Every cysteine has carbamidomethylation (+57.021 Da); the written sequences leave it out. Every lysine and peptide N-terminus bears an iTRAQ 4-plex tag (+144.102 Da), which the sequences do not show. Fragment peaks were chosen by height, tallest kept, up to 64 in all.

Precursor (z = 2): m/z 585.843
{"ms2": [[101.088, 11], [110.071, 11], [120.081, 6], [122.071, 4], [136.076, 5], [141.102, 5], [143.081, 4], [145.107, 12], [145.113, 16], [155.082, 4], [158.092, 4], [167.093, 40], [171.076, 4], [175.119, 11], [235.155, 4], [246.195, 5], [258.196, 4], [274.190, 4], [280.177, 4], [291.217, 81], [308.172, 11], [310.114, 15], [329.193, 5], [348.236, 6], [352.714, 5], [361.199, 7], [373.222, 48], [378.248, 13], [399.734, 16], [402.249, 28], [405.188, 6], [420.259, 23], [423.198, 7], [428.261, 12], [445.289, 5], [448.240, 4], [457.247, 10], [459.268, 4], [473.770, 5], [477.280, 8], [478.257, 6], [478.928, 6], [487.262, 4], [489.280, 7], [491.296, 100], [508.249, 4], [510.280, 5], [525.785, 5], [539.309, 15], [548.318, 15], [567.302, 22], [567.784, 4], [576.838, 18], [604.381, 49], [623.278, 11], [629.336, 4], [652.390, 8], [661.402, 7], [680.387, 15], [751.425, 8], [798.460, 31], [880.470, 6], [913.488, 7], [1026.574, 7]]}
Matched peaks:
291.217	y1+
420.259	y2+
491.296	y3+
604.381	y4+
798.460	y6+
399.734	y6++
913.488	y7+
457.247	y7++
258.196	b1+
373.222	b2+
567.302	b4+
680.387	b5+
751.425	b6+
880.470	b7+
274.190	y1-NH3+
448.240	y7-H2O++
402.249	a3+
539.309	a4+
652.390	a5+
576.838	precursor-H2O++
308.172	int GHL
310.114	int DGH
423.198	int DGHL
110.071	imm. H
Candidate: LDGHLAEK
Match confidence: 0.60
Lower-ranked matches: LGDHLAEK, 0.15
The order of two neighbouring residues is in doubt.
Measured neutral mass: 1169.671 Da

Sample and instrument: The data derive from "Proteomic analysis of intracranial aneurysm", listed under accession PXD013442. This one is from Homo sapiens. Recorded for this sample: material: brain vessel tissue; groups in itraq mix: control and three intracranial aneurysm subgroups (pooled). The digest was prepared with trypsin. Acquisition details: instrument LTQ Orbitrap, fragmentation HCD.